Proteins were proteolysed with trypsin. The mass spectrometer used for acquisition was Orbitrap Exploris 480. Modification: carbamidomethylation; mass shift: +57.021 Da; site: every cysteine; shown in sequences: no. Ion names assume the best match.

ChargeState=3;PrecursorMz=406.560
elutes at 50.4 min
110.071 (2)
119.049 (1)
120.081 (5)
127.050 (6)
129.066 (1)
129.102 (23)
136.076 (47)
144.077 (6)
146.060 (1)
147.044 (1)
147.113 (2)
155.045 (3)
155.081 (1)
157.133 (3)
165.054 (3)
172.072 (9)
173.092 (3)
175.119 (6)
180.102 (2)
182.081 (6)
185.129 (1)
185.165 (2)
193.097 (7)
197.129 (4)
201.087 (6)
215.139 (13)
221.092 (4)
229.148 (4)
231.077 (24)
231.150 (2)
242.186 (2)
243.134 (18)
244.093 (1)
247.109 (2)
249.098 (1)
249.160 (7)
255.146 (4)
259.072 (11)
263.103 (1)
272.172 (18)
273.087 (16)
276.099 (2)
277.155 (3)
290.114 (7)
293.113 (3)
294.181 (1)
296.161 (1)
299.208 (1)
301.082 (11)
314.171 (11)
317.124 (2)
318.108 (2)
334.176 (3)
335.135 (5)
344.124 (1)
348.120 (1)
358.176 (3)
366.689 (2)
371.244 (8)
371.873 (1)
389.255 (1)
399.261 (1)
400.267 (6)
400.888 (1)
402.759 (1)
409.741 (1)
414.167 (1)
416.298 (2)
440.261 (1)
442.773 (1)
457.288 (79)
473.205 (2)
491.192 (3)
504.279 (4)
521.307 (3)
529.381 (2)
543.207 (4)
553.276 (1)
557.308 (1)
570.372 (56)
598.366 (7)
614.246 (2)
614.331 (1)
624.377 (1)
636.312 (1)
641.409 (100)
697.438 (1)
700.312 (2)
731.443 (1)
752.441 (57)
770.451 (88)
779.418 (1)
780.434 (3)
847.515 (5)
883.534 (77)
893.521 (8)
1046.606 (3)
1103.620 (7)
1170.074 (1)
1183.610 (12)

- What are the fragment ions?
  136.076: immonium Y | 144.077: a2 | 155.045: b2-NH3 | 157.133: internal-AL-CO | 172.072: b2 | 173.092: internal-EA-CO | 175.119: y1 | 185.129: internal-AL | 193.097: internal-GY-CO | 201.087: internal-EA | 215.139: internal-LE-CO | 221.092: internal-GY | 229.148: y4(2+) | 243.134: internal-LE | 249.160: internal-YL-CO | 255.146: y2-NH3 | 272.172: y2 | 277.155: internal-YL | 296.161: internal-LEA-H2O | 299.208: internal-LGK | 314.171: internal-LEA | 317.124: b3-H2O | 318.108: b3-NH3 | 334.176: internal-GYL | 335.135: b3 | 400.267: y3 | 400.888: precursor-NH3(3+) | 440.261: y4-NH3 | 457.288: y4 | 570.372: y5 | 624.377: y6-NH3 | 641.409: y6 | 752.441: y7-H2O | 770.451: y7 | 883.534: y8 | 1046.606: y9 | 1103.620: y10

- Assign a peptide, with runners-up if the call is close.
  NGYLEALGKPR
Match probability: 99%

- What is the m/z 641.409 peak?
  The ion y6 accounts for m/z 641.409: the last 6 residues (ALGKPR), charge 1+.